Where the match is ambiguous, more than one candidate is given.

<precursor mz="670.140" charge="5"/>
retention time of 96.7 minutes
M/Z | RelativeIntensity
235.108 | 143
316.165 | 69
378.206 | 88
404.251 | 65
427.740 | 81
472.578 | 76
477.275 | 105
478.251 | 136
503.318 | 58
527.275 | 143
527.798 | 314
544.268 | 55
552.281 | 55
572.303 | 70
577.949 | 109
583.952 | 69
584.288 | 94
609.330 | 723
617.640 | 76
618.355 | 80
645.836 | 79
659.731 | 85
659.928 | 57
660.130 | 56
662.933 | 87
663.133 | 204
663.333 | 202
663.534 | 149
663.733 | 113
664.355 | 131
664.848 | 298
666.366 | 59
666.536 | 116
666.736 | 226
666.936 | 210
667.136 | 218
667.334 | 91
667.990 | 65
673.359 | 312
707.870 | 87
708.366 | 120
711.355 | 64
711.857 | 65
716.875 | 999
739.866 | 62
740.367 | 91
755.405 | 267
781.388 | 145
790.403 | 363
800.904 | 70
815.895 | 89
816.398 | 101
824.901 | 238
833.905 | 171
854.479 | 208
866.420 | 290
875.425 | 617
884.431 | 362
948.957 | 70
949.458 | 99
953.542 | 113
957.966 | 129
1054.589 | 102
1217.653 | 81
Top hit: FSVNGKPIYHFMGTSTFSQYTVVHDVSVAK
Match probability: 99%
PTMs: none
Elemental formula: C154H228N38O44S
Calculated monoisotopic mass: 3345.6492 Da
Cleavages seen: 16 of 29
Order taken from the database: F1-S2, V3-H10, T14-S15, H24-D25, S27-K30
What each peak is: 404.251 is y4, 503.318 is y5, 755.405 is y7, 378.206 is y7^2+, 854.479 is y8, 427.740 is y8^2+, 953.542 is y9, 477.275 is y9^2+, 1054.589 is y10, 527.798 is y10^2+, 1217.653 is y11, 609.330 is y11^2+, 673.359 is y12^2+, 716.875 is y13^2+, 478.251 is y13^3+, 527.275 is y14^3+, 235.108 is b2, 572.303 is b10^2+, 645.836 is b11^2+, 711.355 is b12^2+, 739.866 is b13^2+, 833.905 is b15^2+, 884.431 is b16^2+, 957.966 is b17^2+, 667.990 is b18^3+, 664.355 is y12-H2O^2+, 664.848 is y12-NH3^2+, 707.870 is y13-H2O^2+, 708.366 is y13-NH3^2+, 316.165 is b3-H2O, 781.388 is b14-H2O^2+, 824.901 is b15-H2O^2+, 875.425 is b16-H2O^2+, 948.957 is b17-H2O^2+, 949.458 is b17-NH3^2+, 666.536 is precursor-H2O^5+, 666.736 is precursor-NH3^5+, 666.936 is precursor-NH3^5+ isotope, 667.136 is precursor-NH3^5+ 2nd isotope, 667.334 is precursor-NH3^5+ 3rd isotope, 711.857 is b12^2+ isotope, 740.367 is b13^2+ isotope

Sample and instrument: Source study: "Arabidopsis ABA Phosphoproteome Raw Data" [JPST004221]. The biological material was derived from Arabidopsis thaliana. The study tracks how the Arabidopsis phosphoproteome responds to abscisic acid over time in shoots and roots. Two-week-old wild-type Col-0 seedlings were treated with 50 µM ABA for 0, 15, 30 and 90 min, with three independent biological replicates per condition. Recorded for this sample: strain: Col-0; genotype: wild type; material: shoot; treatment: abscisic acid (ABA); dose: 50 µM; time: 90 min; extract: phosphopeptide enrichment (HAMMOC). The proteins were cleaved with trypsin. Setup: Q Exactive, HCD.